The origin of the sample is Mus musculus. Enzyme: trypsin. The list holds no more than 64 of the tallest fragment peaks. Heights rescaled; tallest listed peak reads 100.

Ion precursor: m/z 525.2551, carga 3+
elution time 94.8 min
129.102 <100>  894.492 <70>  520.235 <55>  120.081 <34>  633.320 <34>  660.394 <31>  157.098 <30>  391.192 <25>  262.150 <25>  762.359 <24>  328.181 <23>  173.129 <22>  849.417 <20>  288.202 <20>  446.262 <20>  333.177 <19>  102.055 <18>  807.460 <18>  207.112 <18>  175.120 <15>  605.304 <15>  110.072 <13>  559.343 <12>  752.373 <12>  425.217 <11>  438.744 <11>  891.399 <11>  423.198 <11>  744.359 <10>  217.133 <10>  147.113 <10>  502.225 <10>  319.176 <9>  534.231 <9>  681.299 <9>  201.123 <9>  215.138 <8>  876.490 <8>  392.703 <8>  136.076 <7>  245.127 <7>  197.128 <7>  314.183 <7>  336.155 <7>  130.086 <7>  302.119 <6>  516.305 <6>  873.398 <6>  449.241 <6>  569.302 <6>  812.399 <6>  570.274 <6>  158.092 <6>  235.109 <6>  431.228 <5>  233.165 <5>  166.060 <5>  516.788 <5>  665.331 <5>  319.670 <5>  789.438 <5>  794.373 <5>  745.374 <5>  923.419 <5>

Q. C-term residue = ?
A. It is arginine (R).

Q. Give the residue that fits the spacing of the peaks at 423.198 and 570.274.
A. They sit 147.076 apart, and that matches phenylalanine (F) (residue mass 147.068).

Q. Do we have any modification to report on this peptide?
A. Yes, the following: formylation on the N-terminus.

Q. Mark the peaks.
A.
  102.055 immonium E
  110.072 immonium H
  120.081 immonium F
  158.092 y1-NH3
  166.060 b1
  175.120 y1
  245.127 y2-NH3
  262.150 y2
  333.177 b5-H2O++
  391.192 y3
  423.198 b3
  502.225 y4-H2O
  520.235 y4
  570.274 b4
  633.320 y5
  665.331 b5-H2O
  744.359 y6-H2O
  762.359 y6
  794.373 b6-H2O
  812.399 b6
  873.398 y7-H2O
  891.399 y7
  923.419 b7-H2O

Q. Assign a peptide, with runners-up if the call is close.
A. (fo)-HKEFLEELEESR
Estimated probability: 0.85

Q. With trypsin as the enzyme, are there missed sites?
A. Missed after K2; count 1.

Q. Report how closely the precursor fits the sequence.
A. Taking 525.2546 as the calculated m/z, the error equals +0.9 ppm.

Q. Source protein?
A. Spectrin beta chain, erythrocytic (Sptb, P15508), residues 777 to 788.

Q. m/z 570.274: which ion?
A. At m/z 570.274: b4, corresponding to the first 4 residues (HKEF), charge 1+.